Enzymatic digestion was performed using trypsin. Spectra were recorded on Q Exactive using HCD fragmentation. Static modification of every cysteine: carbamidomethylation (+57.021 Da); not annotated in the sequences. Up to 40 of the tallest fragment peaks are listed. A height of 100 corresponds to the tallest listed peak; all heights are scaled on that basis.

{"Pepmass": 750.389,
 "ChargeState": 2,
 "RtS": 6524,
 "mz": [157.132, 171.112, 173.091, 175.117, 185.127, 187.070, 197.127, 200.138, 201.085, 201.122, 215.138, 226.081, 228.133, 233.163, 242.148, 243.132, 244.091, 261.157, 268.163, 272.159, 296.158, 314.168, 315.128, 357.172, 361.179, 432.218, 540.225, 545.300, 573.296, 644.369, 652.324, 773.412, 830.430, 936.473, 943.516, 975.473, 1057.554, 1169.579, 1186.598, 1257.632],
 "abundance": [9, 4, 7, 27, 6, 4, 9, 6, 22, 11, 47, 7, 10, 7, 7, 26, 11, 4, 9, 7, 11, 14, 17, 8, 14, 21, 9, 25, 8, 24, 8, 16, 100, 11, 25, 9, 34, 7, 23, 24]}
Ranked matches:
1. ELAENLGEVLAGER [99%]
Monoisotopic mass: 1498.7627 Da | Matched intensity: 88% | Bond coverage: 11 of 13 | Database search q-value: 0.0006 | Stretches of unproven order: E1-L2, G12-E13
Ion assignments: 175.117 y1; 361.179 y3; 432.218 y4; 545.300 y5; 644.369 y6; 773.412 y7; 830.430 y8; 943.516 y9; 1057.554 y10; 1186.598 y11; 1257.632 y12; 243.132 b2; 314.168 b3; 1169.579 y11-NH3; 296.158 b3-H2O; 540.225 b5-NH3; 652.324 b6-H2O; 215.138 a2; 157.132 internal-LA-CO; 171.112 internal-LG; 173.091 internal-AE-CO; 185.127 internal-LA; 187.070 internal-GE; 200.138 internal-NL-CO; 201.085 internal-AE; 226.081 internal-EN-H2O; 228.133 internal-NL; 242.148 internal-LAG; 244.091 internal-EN; 315.128 internal-AEN; 357.172 internal-ENL